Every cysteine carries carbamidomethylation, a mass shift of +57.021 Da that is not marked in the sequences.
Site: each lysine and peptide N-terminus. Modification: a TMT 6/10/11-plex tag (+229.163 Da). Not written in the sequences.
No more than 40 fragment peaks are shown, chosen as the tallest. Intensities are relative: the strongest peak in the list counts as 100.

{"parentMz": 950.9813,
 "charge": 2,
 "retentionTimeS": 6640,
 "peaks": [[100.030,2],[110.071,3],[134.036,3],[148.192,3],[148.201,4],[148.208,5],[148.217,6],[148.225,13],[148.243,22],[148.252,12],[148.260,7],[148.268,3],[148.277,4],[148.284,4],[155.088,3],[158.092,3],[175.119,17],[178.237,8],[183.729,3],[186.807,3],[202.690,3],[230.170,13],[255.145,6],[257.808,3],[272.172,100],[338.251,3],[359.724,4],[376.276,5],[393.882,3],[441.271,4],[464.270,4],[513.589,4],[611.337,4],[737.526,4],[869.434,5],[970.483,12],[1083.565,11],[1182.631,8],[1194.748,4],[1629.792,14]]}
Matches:
  FSFSGNTLVSSSADPR [almost certain, 99%]
Elemental formula: C80[13C]4H130N21[15N]O28 | Monoisotopic mass: 1899.9529 Da | Mass error: -2.6 ppm | Matched intensity: 58% | Bonds covered: 8 of 15 | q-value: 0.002 | Protein: Glucosidase II alpha subunit (GANAB, A0ABI8ARR4) | Residues: 865-880 | Protein's organism: Felis catus | Stretches of unproven order: F1-S2, S4-N6, S10-D14
Assignments:
158.09 → y1-NH3
175.12 → y1
230.17 → tag ion
255.15 → y2-NH3
272.17 → y2
464.27 → b2
611.34 → b3
869.43 → b6
970.48 → b7
1083.57 → b8
1182.63 → b9
1629.79 → b14

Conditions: Source organism: Felis catus. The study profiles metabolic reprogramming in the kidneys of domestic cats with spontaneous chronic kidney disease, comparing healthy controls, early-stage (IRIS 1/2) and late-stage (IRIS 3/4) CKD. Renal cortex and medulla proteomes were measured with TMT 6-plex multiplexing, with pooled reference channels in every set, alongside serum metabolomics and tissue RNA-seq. The sample: material: kidney medulla. The digesting enzyme was trypsin. Data were collected on Orbitrap Fusion Lumos.